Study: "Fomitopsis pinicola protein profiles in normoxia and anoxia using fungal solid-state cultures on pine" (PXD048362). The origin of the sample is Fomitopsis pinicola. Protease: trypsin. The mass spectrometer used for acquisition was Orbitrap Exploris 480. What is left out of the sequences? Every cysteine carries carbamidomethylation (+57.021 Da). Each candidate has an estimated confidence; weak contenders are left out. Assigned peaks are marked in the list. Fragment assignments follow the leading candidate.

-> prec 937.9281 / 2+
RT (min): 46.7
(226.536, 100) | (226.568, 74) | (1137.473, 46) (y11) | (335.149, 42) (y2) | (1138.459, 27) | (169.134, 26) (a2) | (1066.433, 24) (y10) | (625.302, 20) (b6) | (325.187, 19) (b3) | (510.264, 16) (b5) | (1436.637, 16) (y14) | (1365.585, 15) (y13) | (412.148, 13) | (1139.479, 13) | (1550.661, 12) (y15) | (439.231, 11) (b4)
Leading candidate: PVQNADIAGGICSAADCR
Confidence: 90%
Mods: only the fixed ones
Molecular formula: C74H123N25O28S2
Monoisotopic mass: 1873.8411 Da
Backbone bonds with an ion: 7 of 17
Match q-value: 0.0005
Observed mass: 1873.842 Da
Residues whose order the peaks leave open: P1-Q3, G9-D16, C17-R18